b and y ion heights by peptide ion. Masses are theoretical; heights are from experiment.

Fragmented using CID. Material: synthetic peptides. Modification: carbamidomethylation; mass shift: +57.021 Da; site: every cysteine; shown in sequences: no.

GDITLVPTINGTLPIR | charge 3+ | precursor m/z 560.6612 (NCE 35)
173.056	1	b2
175.119	1	y1
193.132	1	y3++
286.140	16	b3
288.203	1	y2
300.197	2	y5++
385.256	4	y3
385.730	4	y7++
387.187	30	b4
442.272	1	y8++
500.271	100	b5
541.322	79	y10++
590.856	74	y11++
599.340	98	b6
599.388	98	y5
647.398	22	y12++
656.409	1	y6
696.393	1	b7
697.922	21	y13++
754.464	3	y14++
770.452	2	y7
797.440	1	b8
910.524	1	b9
984.584	1	y9
1024.567	1	b10
1081.589	1	b11
1081.636	1	y10

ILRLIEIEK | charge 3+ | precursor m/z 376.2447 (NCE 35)
147.113	2	y1
192.142	1	b3++
195.123	1	y3++
227.175	4	b2
248.684	1	b4++
259.645	1	y4++
276.155	1	y2
305.226	6	b5++
316.187	1	y5++
369.747	1	b6++
383.277	1	b3
389.239	7	y3
426.289	1	b7++
450.779	34	y7++
490.811	1	b8++
496.361	5	b4
507.321	100	y8++
518.282	18	y4
609.445	3	b5
631.366	1	y5
738.487	2	b6
744.450	1	y6
851.571	1	b7

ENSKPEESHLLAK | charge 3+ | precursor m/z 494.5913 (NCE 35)
147.113	2	y1
166.121	1	y3++
218.150	1	y2
230.114	2	b4++
244.093	6	b2
291.192	1	y5++
331.125	2	b3
331.234	2	y3
334.708	2	y6++
343.161	3	b6++
399.229	7	y7++
407.682	6	b7++
444.318	4	y4
451.199	7	b8++
459.220	6	b4
463.751	23	y8++
512.277	4	y9++
556.273	1	b5
576.270	100	b10++
576.325	100	y10++
581.377	2	y5
619.841	42	y11++
632.812	10	b11++
668.331	6	b12++
668.409	6	y6
676.862	5	y12++
685.315	3	b6
797.452	1	y7
814.358	3	b7
901.390	1	b8
926.494	1	y8
1023.547	1	y9
1335.654	1	b12

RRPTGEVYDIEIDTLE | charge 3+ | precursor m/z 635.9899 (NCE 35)
256.159	1	b4++
261.145	4	y2
313.210	1	b2
349.191	1	b6++
362.192	1	y3
398.725	1	b7++
410.262	1	b3
477.219	5	y4
480.257	1	b8++
511.310	1	b4
537.770	2	b9++
568.331	1	b5
590.303	3	y5
594.312	6	b10++
658.833	8	b11++
697.374	1	b6
715.375	10	b12++
719.346	3	y6
772.889	8	b13++
796.442	1	b7
823.413	26	b14++
832.430	4	y7
875.431	1	y15++
879.955	100	b15++
947.457	1	y8
959.506	1	b8
1074.533	1	b9
1110.520	1	y9
1209.589	1	y10

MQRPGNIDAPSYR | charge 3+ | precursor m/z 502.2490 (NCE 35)
175.119	3	y1
208.607	1	b3++
213.111	3	y3++
257.134	1	b4++
260.106	11	b2
261.637	39	y4++
297.156	9	y5++
338.182	3	y2
342.666	12	b6++
354.669	2	y6++
399.208	48	b7++
411.211	7	y7++
416.207	21	b3
425.214	15	y3
456.721	45	b8++
468.233	5	y8++
492.240	100	b9++
496.743	13	y9++
513.260	3	b4
522.267	90	y4
540.766	3	b10++
545.270	12	y10++
570.282	4	b5
584.282	2	b11++
593.304	40	y5
623.320	58	y11++
665.814	2	b12++
684.325	17	b6
687.350	40	y12++
708.331	67	y6
797.409	5	b7
821.415	2	y7
912.436	6	b8
935.458	1	y8
983.473	9	b9
992.480	1	y9

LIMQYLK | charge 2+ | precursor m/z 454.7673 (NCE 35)
147.113	1	y1
227.175	24	b2
260.197	1	y2
276.163	1	y4++
341.683	2	y5++
358.216	1	b3
398.225	1	y6++
423.260	2	y3
486.274	1	b4
551.319	6	y4
649.338	1	b5
682.359	100	y5
762.422	4	b6
795.443	4	y6